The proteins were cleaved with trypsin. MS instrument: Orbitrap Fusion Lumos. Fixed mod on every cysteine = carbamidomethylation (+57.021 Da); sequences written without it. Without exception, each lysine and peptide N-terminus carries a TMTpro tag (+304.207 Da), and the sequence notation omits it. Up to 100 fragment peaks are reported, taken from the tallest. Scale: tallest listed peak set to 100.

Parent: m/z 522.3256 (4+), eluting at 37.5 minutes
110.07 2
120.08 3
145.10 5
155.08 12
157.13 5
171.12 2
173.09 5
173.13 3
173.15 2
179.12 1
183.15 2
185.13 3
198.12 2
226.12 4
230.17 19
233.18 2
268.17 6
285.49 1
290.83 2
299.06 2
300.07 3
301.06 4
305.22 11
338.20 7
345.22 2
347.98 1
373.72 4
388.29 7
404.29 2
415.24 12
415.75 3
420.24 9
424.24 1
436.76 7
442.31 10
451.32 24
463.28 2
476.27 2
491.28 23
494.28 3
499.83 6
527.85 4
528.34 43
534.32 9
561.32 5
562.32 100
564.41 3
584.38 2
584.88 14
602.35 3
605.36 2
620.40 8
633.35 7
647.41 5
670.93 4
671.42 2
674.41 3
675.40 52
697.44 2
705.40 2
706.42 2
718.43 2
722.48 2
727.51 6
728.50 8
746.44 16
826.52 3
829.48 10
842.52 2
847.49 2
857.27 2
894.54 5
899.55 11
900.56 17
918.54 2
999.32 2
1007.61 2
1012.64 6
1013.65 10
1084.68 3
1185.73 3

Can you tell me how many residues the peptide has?
12 residues.

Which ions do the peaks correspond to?
451.32 = y1 +K, 442.31 = y2 2+ +K, 499.83 = y3 2+ +D, 528.34 = y4 2+ +G, 584.88 = y5 2+ +L, 620.40 = y6 2+ +A, 670.93 = y7 2+ +T, 420.24 = b1 +D, 491.28 = b2 +A, 562.32 = b3 +A, 675.40 = b4 +L, 746.44 = b5 +A, 847.49 = b6 +T, 918.54 = b7 +A, 697.44 = y8-H2O 2+, 829.48 = b6-H2O, 463.28 = a2, 534.32 = a3, 647.41 = a4, 145.10 = int AT-CO, 155.08 = int AT-H2O, 157.13 = int AL-CO, 173.09 = int AT, 185.13 = int AL, 605.36 = int GDK, 305.22 = tag ion

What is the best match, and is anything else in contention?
{"DAALATALGDKK": "99%"}